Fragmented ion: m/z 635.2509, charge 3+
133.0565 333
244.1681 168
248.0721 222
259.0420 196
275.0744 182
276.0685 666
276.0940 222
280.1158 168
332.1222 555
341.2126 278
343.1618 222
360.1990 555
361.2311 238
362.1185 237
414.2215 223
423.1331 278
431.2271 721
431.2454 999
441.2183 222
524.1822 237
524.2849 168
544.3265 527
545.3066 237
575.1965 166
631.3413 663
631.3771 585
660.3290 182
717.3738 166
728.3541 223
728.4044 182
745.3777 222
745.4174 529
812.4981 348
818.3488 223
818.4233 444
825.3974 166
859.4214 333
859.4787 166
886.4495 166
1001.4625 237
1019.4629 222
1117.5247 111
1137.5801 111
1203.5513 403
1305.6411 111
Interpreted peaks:
ion	m/z
a2	248.0721
b2	276.0685
y3	360.1990
b3	423.1331
b4	524.1822
y5	544.3265
y6	631.3413
y7-NH3	728.3541
y8	859.4214
y9-H2O	1001.4625
y9	1019.4629
Assignment: DC(+57.02)FTC(+57.02)SNC(+57.02)NNSLAGQR (confident)
Modifications: carbamidomethylation on C2, carbamidomethylation on C5 and carbamidomethylation on C8; Formula: C72H114N26O29S3; Monoisotopic mass: 1902.7407 Da; Precursor mass error: -5.2 ppm; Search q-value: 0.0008; Neutral mass: 1902.731 Da; Stretches of unproven order: D1-C2, C5-N7, L12-A13, G14-R16

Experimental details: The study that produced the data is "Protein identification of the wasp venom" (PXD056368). Recorded for this sample: organism: Vespa mandarinia; material: venom sac (female wasp); extract: acetone-precipitated protein, SDS-PAGE in-gel tryptic digest. The digesting enzyme was trypsin. The peptides were measured on TripleTOF 5600+.